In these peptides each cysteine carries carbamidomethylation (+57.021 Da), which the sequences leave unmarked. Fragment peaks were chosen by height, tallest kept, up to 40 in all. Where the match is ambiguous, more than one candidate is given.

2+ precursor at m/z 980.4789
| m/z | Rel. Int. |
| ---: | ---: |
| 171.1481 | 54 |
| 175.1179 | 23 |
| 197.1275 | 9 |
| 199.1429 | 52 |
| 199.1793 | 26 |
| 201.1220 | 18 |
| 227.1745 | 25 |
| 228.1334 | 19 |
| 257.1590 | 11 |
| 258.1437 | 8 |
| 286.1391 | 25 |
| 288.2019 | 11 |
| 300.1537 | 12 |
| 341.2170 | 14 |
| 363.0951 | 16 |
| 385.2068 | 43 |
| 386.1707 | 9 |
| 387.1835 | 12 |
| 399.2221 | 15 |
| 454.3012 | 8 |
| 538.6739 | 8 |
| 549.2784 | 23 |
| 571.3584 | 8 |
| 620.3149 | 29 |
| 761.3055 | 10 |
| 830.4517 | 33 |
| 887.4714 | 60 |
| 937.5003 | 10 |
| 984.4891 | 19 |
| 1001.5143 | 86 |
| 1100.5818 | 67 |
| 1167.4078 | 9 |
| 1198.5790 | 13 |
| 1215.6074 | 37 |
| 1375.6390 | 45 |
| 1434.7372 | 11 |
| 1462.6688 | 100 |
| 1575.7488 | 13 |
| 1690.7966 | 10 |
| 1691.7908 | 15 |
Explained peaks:
mz,ion
175.12,y1 +R
288.20,y2 +I
549.28,y4 +CT
620.31,y5 +A
830.45,y7 +PI
887.47,y8 +G
1001.51,y9 +N
1100.58,y10 +V
1215.61,y11 +D
1375.64,y12 +C
1462.67,y13 +S
1575.75,y14 +I
199.14,b2 +VV
385.21,b4 +AD
984.49,y9-17
1198.58,y11-17
171.15,a2
201.12,int IS
286.14,int VAD
300.15,int ADI
363.10,int SCD
387.18,int ADIS
399.22,int VADI
Call: VVADISCDVNGPIACTIR
Probability correct: 99%
Lower-ranked matches: none
Calculated mass: 1958.9554 Da; Error: -6.2 ppm; Share of listed intensity explained: 79%; Bond coverage: 13 of 17; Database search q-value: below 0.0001; Protein: Saccharopine dehydrogenase [NAD(+), L-lysine-forming] (Fjoh_4787, A5FAH7); Location: 290-307; Organism: Flavobacterium johnsoniae; Stretches of unproven order: A3-D4, P12-I13, C15-T16

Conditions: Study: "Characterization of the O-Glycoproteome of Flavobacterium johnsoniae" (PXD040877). The sample was prepared from Flavobacterium johnsoniae UW101. Sample details: strain: UW101; material: soluble fraction; extract: SDS-PAGE gel bands, trypsin digest. Enzymatic digestion was performed using trypsin. The experiment used Orbitrap Fusion Lumos as its mass spectrometer.